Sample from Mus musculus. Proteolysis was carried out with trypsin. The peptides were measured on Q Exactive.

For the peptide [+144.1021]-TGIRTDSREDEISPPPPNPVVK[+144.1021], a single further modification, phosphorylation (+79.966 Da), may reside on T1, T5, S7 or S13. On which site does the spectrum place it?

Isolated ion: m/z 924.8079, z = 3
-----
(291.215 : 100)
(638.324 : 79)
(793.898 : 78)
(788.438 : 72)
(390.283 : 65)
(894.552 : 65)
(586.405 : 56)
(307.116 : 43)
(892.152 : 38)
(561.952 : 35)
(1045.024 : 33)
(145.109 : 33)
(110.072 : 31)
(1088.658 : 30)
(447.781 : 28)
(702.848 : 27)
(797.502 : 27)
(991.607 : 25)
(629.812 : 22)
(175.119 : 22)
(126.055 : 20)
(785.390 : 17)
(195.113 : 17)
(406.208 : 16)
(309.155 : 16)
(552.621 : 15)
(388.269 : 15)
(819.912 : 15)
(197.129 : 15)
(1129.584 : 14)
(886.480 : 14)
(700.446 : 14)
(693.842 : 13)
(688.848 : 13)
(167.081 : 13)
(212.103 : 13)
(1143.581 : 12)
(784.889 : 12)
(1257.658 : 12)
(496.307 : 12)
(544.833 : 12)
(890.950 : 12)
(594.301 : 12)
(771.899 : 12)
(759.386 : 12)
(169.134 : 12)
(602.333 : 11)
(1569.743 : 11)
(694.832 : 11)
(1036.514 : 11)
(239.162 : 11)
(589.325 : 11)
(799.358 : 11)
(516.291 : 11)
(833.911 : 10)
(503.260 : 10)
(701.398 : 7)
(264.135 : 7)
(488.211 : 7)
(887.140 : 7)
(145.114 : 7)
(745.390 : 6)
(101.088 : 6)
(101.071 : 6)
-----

The modification is assigned to S13: [+144.1021]-TGIRTDSREDEIS[+79.9663]PPPPNPVVK[+144.1021]. The ions b10^2 at 638.324, b11^2 at 702.848 and b12^2 at 759.386 fit S13 and not S7. For b10^2 at 638.324, b11^2 at 702.848 and b6 at 788.438, S13 gives a match and placement on T5 gives none. Putting the modification on S13 matches b10^2 at 638.324, b11^2 at 702.848 and b6 at 788.438; putting it on T1 does not.

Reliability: 99%
Peak annotations:
145.109,intact tag
169.134,internal PV-CO
195.113,internal PP
197.129,internal PV
212.103,internal PN
291.215,y1
309.155,internal PPN
388.269,a3
390.283,y2
406.208,internal PPPN
447.781,y7^2
488.211,internal DSRE
496.307,y8^2
503.260,internal PPPPN
516.291,b8^2
544.833,y9^2
586.405,y4
602.333,internal PPPNPV
629.812,b10-NH3^2
638.324,b10^2
693.842,b11-H2O^2
700.446,y5
702.848,b11^2
759.386,b12^2
788.438,b6
793.898,b13-H3PO4^2
797.502,y6
890.950,b15-H3PO4^2
892.152,precursor-H3PO4^3
894.552,y7
991.607,y8
1045.024,b18-H3PO4^2
1088.658,y9
1143.581,b9-NH3